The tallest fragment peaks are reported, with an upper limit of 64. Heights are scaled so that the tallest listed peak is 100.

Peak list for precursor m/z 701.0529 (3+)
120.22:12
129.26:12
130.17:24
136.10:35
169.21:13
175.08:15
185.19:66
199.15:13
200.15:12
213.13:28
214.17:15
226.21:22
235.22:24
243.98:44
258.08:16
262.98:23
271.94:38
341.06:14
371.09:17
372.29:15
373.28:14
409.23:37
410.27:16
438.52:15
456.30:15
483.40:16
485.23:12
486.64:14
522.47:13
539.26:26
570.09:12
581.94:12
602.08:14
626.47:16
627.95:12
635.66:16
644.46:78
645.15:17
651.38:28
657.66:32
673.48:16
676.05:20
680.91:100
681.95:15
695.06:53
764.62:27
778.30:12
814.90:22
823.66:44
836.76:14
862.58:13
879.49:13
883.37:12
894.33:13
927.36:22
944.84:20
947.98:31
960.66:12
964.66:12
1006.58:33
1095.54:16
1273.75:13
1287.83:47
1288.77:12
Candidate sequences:
#1 LVNETGVTPALNQIELHPR (firm)
Modified residues: none
Explained intensity: 39%
Backbone bonds with an ion: 10 of 18
Stretches of unproven order: L1-V2, N3-E4, T5-V7, P9-L11, N12-I14
Fragment matches:
120.22:12 unknown
129.26:12 unknown
130.17:24 unknown
136.10:35 unknown
169.21:13 unknown
175.08:15 y1+
185.19:66 a2+
199.15:13 unknown
200.15:12 unknown
213.13:28 b2+
214.17:15 unknown
226.21:22 unknown
235.22:24 unknown
243.98:44 unknown
258.08:16 unknown
262.98:23 unknown
271.94:38 y2+
341.06:14 unknown
371.09:17 unknown
372.29:15 unknown
373.28:14 unknown
409.23:37 y3+
410.27:16 unknown
438.52:15 unknown
456.30:15 b4+ or b9++
483.40:16 unknown
485.23:12 unknown
486.64:14 unknown
522.47:13 y4+
539.26:26 b5-H2O+ or b11-H2O++
570.09:12 unknown
581.94:12 unknown
602.08:14 unknown
626.47:16 unknown
627.95:12 unknown
635.66:16 unknown
644.46:78 y11++
645.15:17 unknown
651.38:28 y5+
657.66:32 unknown
673.48:16 unknown
676.05:20 unknown
680.91:100 unknown
681.95:15 unknown
695.06:53 y12++
764.62:27 y6+ or y14-NH3++
778.30:12 unknown
814.90:22 unknown
823.66:44 y15++
836.76:14 unknown
862.58:13 unknown
879.49:13 unknown
883.37:12 unknown
894.33:13 unknown
927.36:22 unknown
944.84:20 unknown
947.98:31 unknown
960.66:12 unknown
964.66:12 unknown
1006.58:33 y8+
1095.54:16 b11+
1273.75:13 unknown
1287.83:47 y11+
1288.77:12 y11+ iso1

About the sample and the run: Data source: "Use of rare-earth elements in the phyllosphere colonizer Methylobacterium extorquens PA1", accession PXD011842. Species: Methylorubrum extorquens PA1. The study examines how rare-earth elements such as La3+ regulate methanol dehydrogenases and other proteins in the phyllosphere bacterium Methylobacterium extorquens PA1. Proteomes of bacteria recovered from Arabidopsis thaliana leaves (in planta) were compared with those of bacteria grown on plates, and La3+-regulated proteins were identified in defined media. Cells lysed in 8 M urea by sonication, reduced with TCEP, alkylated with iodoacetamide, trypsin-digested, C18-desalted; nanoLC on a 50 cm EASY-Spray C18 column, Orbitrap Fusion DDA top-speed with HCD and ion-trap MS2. Recorded for this sample: strain: PA1; material: bacterial cells. The peptides come from proteins digested with trypsin. Mass spectrometer Orbitrap Fusion, fragmentation HCD. The fragment scans are low resolution (about ±0.5 m/z).